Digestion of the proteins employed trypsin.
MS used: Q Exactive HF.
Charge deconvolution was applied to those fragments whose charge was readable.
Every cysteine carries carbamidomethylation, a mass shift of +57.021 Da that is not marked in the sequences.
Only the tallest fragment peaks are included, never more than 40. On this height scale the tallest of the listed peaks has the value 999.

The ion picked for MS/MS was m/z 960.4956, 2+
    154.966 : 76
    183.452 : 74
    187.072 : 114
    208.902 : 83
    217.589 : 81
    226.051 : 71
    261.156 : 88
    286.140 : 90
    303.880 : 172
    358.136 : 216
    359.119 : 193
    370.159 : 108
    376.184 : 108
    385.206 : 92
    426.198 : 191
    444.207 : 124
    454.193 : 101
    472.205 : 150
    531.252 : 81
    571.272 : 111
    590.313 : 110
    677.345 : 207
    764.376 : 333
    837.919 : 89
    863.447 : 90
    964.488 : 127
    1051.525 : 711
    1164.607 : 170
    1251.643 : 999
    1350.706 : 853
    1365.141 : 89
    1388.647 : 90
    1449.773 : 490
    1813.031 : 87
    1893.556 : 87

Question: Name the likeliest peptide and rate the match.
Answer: DANGIVVSISTVSSTLDGGK
Certainty: 0.99

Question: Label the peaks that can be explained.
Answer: b2 = 187.072, y3 = 261.156, internal LDG = 286.140, b4 = 358.136, y4 = 376.184, b5-NH3 = 454.193, y6 = 590.313, y7 = 677.345, y8 = 764.376, y9 = 863.447, y10 = 964.488, y11 = 1051.525, y12 = 1164.607, y13 = 1251.643, y14 = 1350.706, y15 = 1449.773

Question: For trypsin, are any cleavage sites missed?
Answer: Zero missed sites.